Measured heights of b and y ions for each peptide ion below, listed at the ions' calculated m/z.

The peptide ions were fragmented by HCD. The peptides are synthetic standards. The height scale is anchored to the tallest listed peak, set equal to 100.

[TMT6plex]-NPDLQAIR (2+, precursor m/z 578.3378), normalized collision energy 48
    peak_mz:175.119 height:71.0 ann:y1
    peak_mz:288.203 height:8.0 ann:y2
    peak_mz:344.213 height:67.0 ann:b1
    peak_mz:359.240 height:9.0 ann:y3
    peak_mz:441.266 height:6.0 ann:b2
    peak_mz:487.299 height:5.0 ann:y4
    peak_mz:556.293 height:100.0 ann:b3
    peak_mz:600.383 height:58.0 ann:y5
    peak_mz:669.377 height:24.0 ann:b4
    peak_mz:715.410 height:5.0 ann:y6
    peak_mz:797.435 height:14.0 ann:b5
    peak_mz:812.462 height:12.0 ann:y7
    peak_mz:868.473 height:3.0 ann:b6

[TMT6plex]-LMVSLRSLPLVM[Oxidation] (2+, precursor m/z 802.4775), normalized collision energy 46
    peak_mz:166.053 height:31.0 ann:y1
    peak_mz:265.122 height:15.0 ann:y2
    peak_mz:343.254 height:100.0 ann:b1
    peak_mz:416.241 height:2.0 ann:y7²⁺
    peak_mz:465.294 height:45.0 ann:b6²⁺
    peak_mz:474.295 height:78.0 ann:b2
    peak_mz:508.810 height:21.0 ann:b7²⁺
    peak_mz:565.352 height:13.0 ann:b8²⁺
    peak_mz:573.363 height:59.0 ann:b3
    peak_mz:588.343 height:2.0 ann:y5
    peak_mz:613.878 height:25.0 ann:b9²⁺
    peak_mz:660.395 height:70.0 ann:b4
    peak_mz:670.420 height:15.0 ann:b10²⁺
    peak_mz:719.954 height:2.0 ann:b11²⁺
    peak_mz:773.479 height:25.0 ann:b5
    peak_mz:831.476 height:5.0 ann:y7
    peak_mz:929.580 height:5.0 ann:b6
    peak_mz:1016.612 height:3.0 ann:b7
    peak_mz:1129.696 height:4.0 ann:b8
    peak_mz:1339.833 height:2.0 ann:b10

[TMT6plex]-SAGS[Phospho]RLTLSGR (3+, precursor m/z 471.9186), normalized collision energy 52
    peak_mz:175.119 height:100.0 ann:y1
    peak_mz:232.140 height:18.0 ann:y2
    peak_mz:317.202 height:57.0 ann:b1
    peak_mz:319.172 height:57.0 ann:y3
    peak_mz:388.239 height:40.0 ann:b2
    peak_mz:401.748 height:2.0 ann:y7²⁺
    peak_mz:432.257 height:44.0 ann:y4
    peak_mz:445.261 height:18.0 ann:b3
    peak_mz:533.304 height:50.0 ann:y5
    peak_mz:646.388 height:22.0 ann:y6

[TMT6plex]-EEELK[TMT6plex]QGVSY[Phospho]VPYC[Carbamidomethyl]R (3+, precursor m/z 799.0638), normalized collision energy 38
    peak_mz:175.119 height:70.0 ann:y1
    peak_mz:335.150 height:51.0 ann:y2
    peak_mz:359.213 height:37.0 ann:b1
    peak_mz:488.255 height:26.0 ann:b2
    peak_mz:498.213 height:9.0 ann:y3
    peak_mz:544.324 height:59.0 ann:b5²⁺
    peak_mz:595.266 height:100.0 ann:y4
    peak_mz:608.353 height:48.0 ann:b6²⁺
    peak_mz:617.298 height:49.0 ann:b3
    peak_mz:636.864 height:56.0 ann:b7²⁺
    peak_mz:686.398 height:57.0 ann:b8²⁺
    peak_mz:694.334 height:13.0 ann:y5
    peak_mz:729.914 height:48.0 ann:b9²⁺
    peak_mz:833.405 height:15.0 ann:y11²⁺
    peak_mz:851.429 height:52.0 ann:b10²⁺
    peak_mz:889.947 height:10.0 ann:y12²⁺
    peak_mz:900.963 height:47.0 ann:b11²⁺
    peak_mz:937.364 height:8.0 ann:y6
    peak_mz:954.468 height:4.0 ann:y13²⁺
    peak_mz:1018.989 height:5.0 ann:y14²⁺
    peak_mz:1024.396 height:26.0 ann:y7
    peak_mz:1111.036 height:19.0 ann:b14²⁺
    peak_mz:1123.464 height:6.0 ann:y8
    peak_mz:1180.486 height:22.0 ann:y9
    peak_mz:1215.698 height:8.0 ann:b6

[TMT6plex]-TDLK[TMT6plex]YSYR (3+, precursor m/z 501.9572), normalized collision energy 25
    peak_mz:175.119 height:31.0 ann:y1
    peak_mz:338.182 height:2.0 ann:y2
    peak_mz:446.245 height:50.0 ann:b2
    peak_mz:458.797 height:20.0 ann:b4²⁺
    peak_mz:473.271 height:4.0 ann:y5²⁺
    peak_mz:529.813 height:100.0 ann:y6²⁺
    peak_mz:540.329 height:21.0 ann:b5²⁺
    peak_mz:559.329 height:2.0 ann:b3
    peak_mz:583.845 height:34.0 ann:b6²⁺
    peak_mz:587.327 height:5.0 ann:y7²⁺
    peak_mz:665.376 height:54.0 ann:b7²⁺

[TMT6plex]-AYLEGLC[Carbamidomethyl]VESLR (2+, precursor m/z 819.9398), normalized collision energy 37
    peak_mz:175.119 height:62.5 ann:y1
    peak_mz:288.203 height:9.4 ann:y2
    peak_mz:301.207 height:100.0 ann:b1
    peak_mz:375.235 height:50.0 ann:y3
    peak_mz:464.271 height:59.4 ann:b2
    peak_mz:504.278 height:9.4 ann:y4
    peak_mz:577.355 height:37.5 ann:b3
    peak_mz:603.346 height:12.5 ann:y5
    peak_mz:706.397 height:50.0 ann:b4
    peak_mz:763.419 height:50.0 ann:b5
    peak_mz:876.503 height:46.9 ann:b6
    peak_mz:933.482 height:62.5 ann:y8
    peak_mz:1036.533 height:34.4 ann:b7
    peak_mz:1062.525 height:31.2 ann:y9
    peak_mz:1135.602 height:15.6 ann:b8
    peak_mz:1175.609 height:31.2 ann:y10
    peak_mz:1264.645 height:15.6 ann:b9
    peak_mz:1338.672 height:46.9 ann:y11
    peak_mz:1351.677 height:6.2 ann:b10
    peak_mz:1464.761 height:15.6 ann:b11

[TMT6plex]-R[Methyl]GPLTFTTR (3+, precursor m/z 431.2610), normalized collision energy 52
    peak_mz:175.119 height:100.0 ann:y1
    peak_mz:200.647 height:23.0 ann:b1²⁺
    peak_mz:229.158 height:19.0 ann:b2²⁺
    peak_mz:276.167 height:23.0 ann:y2
    peak_mz:277.684 height:17.0 ann:b3²⁺
    peak_mz:334.226 height:17.0 ann:b4²⁺
    peak_mz:377.214 height:24.0 ann:y3
    peak_mz:384.750 height:9.0 ann:b5²⁺
    peak_mz:400.287 height:7.0 ann:b1
    peak_mz:457.308 height:3.0 ann:b2
    peak_mz:458.284 height:5.0 ann:b6²⁺
    peak_mz:524.283 height:12.0 ann:y4
    peak_mz:554.361 height:2.0 ann:b3
    peak_mz:625.330 height:9.0 ann:y5
    peak_mz:667.445 height:3.0 ann:b4
    peak_mz:738.414 height:3.0 ann:y6
    peak_mz:768.493 height:1.0 ann:b5
    peak_mz:835.467 height:1.0 ann:y7
    peak_mz:892.489 height:2.0 ann:y8

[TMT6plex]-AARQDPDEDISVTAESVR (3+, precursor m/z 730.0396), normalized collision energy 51
    peak_mz:175.119 height:60.0 ann:y1
    peak_mz:264.676 height:44.0 ann:b3²⁺
    peak_mz:274.187 height:10.0 ann:y2
    peak_mz:301.207 height:39.0 ann:b1
    peak_mz:328.706 height:12.0 ann:b4²⁺
    peak_mz:361.219 height:28.0 ann:y3
    peak_mz:372.244 height:36.0 ann:b2
    peak_mz:386.219 height:100.0 ann:b5²⁺
    peak_mz:434.746 height:2.0 ann:b6²⁺
    peak_mz:490.262 height:6.0 ann:y4
    peak_mz:492.259 height:24.0 ann:b7²⁺
    peak_mz:528.346 height:19.0 ann:b3
    peak_mz:556.780 height:6.0 ann:b8²⁺
    peak_mz:561.299 height:9.0 ann:y5
    peak_mz:614.294 height:61.0 ann:b9²⁺
    peak_mz:656.404 height:3.0 ann:b4
    peak_mz:662.347 height:9.0 ann:y6
    peak_mz:670.836 height:4.0 ann:b10²⁺
    peak_mz:714.352 height:4.0 ann:b11²⁺
    peak_mz:761.415 height:3.0 ann:y7
    peak_mz:771.431 height:15.0 ann:b5
    peak_mz:848.447 height:5.0 ann:y8
    peak_mz:961.531 height:7.0 ann:y9
    peak_mz:983.511 height:2.0 ann:b7
    peak_mz:1205.601 height:2.0 ann:y11
    peak_mz:1227.580 height:3.0 ann:b9

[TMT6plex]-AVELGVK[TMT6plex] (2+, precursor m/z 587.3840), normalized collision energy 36
    peak_mz:301.207 height:100.0 ann:b1
    peak_mz:376.276 height:69.0 ann:y1
    peak_mz:400.276 height:69.0 ann:b2
    peak_mz:475.344 height:18.0 ann:y2
    peak_mz:529.318 height:82.0 ann:b3
    peak_mz:532.366 height:72.0 ann:y3
    peak_mz:642.402 height:41.0 ann:b4
    peak_mz:645.450 height:57.0 ann:y4
    peak_mz:699.424 height:43.0 ann:b5
    peak_mz:774.492 height:58.0 ann:y5
    peak_mz:798.492 height:33.0 ann:b6
    peak_mz:873.561 height:42.0 ann:y6

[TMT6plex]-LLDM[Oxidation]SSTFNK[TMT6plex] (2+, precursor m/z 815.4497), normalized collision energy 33
    peak_mz:343.254 height:66.7 ann:b1
    peak_mz:376.276 height:33.3 ann:y1
    peak_mz:456.338 height:37.5 ann:b2
    peak_mz:490.319 height:25.0 ann:y2
    peak_mz:571.365 height:100.0 ann:b3
    peak_mz:637.387 height:20.8 ann:y3
    peak_mz:718.401 height:4.2 ann:b4
    peak_mz:738.435 height:16.7 ann:y4
    peak_mz:805.433 height:4.2 ann:b5
    peak_mz:825.467 height:22.9 ann:y5
    peak_mz:912.499 height:20.8 ann:y6
    peak_mz:993.512 height:2.1 ann:b7
    peak_mz:1059.534 height:12.5 ann:y7
    peak_mz:1140.581 height:2.1 ann:b8
    peak_mz:1174.561 height:6.2 ann:y8
    peak_mz:1287.645 height:6.2 ann:y9

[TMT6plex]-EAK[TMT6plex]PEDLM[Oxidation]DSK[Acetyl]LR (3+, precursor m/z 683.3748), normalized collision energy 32
    peak_mz:175.119 height:23.0 ann:y1
    peak_mz:288.203 height:2.0 ann:y2
    peak_mz:359.213 height:13.0 ann:b1
    peak_mz:394.258 height:39.0 ann:b3²⁺
    peak_mz:430.250 height:7.0 ann:b2
    peak_mz:442.784 height:2.0 ann:b4²⁺
    peak_mz:458.309 height:3.0 ann:y3
    peak_mz:507.305 height:20.0 ann:b5²⁺
    peak_mz:545.341 height:57.0 ann:y4
    peak_mz:564.819 height:100.0 ann:b6²⁺
    peak_mz:621.361 height:13.0 ann:b7²⁺
    peak_mz:660.367 height:7.0 ann:y5
    peak_mz:694.878 height:4.0 ann:b8²⁺
    peak_mz:752.392 height:18.0 ann:b9²⁺
    peak_mz:787.508 height:4.0 ann:b3
    peak_mz:795.908 height:4.0 ann:b10²⁺
    peak_mz:807.403 height:2.0 ann:y6
    peak_mz:845.456 height:3.0 ann:y12²⁺
    peak_mz:880.961 height:4.0 ann:b11²⁺
    peak_mz:920.487 height:8.0 ann:y7
    peak_mz:937.503 height:4.0 ann:b12²⁺
    peak_mz:1035.514 height:1.0 ann:y8
    peak_mz:1261.609 height:4.0 ann:y10

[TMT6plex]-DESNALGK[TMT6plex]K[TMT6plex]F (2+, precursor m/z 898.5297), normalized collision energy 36
    peak_mz:345.197 height:65.0 ann:b1
    peak_mz:474.240 height:44.0 ann:b2
    peak_mz:523.344 height:44.0 ann:y2
    peak_mz:561.272 height:25.0 ann:b3
    peak_mz:561.376 height:10.0 ann:y6²⁺
    peak_mz:637.361 height:9.0 ann:b8²⁺
    peak_mz:661.913 height:15.0 ann:y8²⁺
    peak_mz:675.315 height:69.0 ann:b4
    peak_mz:726.435 height:55.0 ann:y9²⁺
    peak_mz:746.352 height:67.0 ann:b5
    peak_mz:815.990 height:23.0 ann:b9²⁺
    peak_mz:859.436 height:61.0 ann:b6
    peak_mz:880.602 height:14.0 ann:y3
    peak_mz:916.457 height:22.0 ann:b7
    peak_mz:937.624 height:100.0 ann:y4
    peak_mz:1050.708 height:39.0 ann:y5
    peak_mz:1121.745 height:35.0 ann:y6
    peak_mz:1235.788 height:17.0 ann:y7
    peak_mz:1273.715 height:33.0 ann:b8
    peak_mz:1322.820 height:39.0 ann:y8
    peak_mz:1451.862 height:30.0 ann:y9

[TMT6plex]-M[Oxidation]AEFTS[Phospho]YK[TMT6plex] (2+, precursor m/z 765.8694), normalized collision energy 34
    peak_mz:376.276 height:81.0 ann:y1
    peak_mz:377.206 height:37.0 ann:b1
    peak_mz:448.243 height:14.0 ann:b2
    peak_mz:539.339 height:100.0 ann:y2
    peak_mz:577.285 height:27.0 ann:b3
    peak_mz:706.337 height:7.0 ann:y3
    peak_mz:724.354 height:13.0 ann:b4
    peak_mz:825.401 height:8.0 ann:b5

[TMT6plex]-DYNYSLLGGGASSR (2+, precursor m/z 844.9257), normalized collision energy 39
    peak_mz:175.119 height:42.0 ann:y1
    peak_mz:262.151 height:10.0 ann:y2
    peak_mz:345.197 height:100.0 ann:b1
    peak_mz:349.183 height:7.0 ann:y3
    peak_mz:420.220 height:4.0 ann:y4
    peak_mz:477.242 height:6.0 ann:y5
    peak_mz:508.260 height:25.0 ann:b2
    peak_mz:534.263 height:9.0 ann:y6
    peak_mz:591.284 height:29.0 ann:y7
    peak_mz:622.303 height:48.0 ann:b3
    peak_mz:704.369 height:18.0 ann:y8
    peak_mz:785.367 height:25.0 ann:b4
    peak_mz:817.453 height:12.0 ann:y9
    peak_mz:872.399 height:38.0 ann:b5
    peak_mz:904.485 height:19.0 ann:y10
    peak_mz:985.483 height:24.0 ann:b6
    peak_mz:1067.548 height:11.0 ann:y11
    peak_mz:1098.567 height:9.0 ann:b7
    peak_mz:1155.588 height:3.0 ann:b8
    peak_mz:1181.591 height:11.0 ann:y12
    peak_mz:1212.610 height:2.0 ann:b9
    peak_mz:1269.631 height:2.0 ann:b10
    peak_mz:1344.654 height:21.0 ann:y13
    peak_mz:1514.732 height:3.0 ann:b13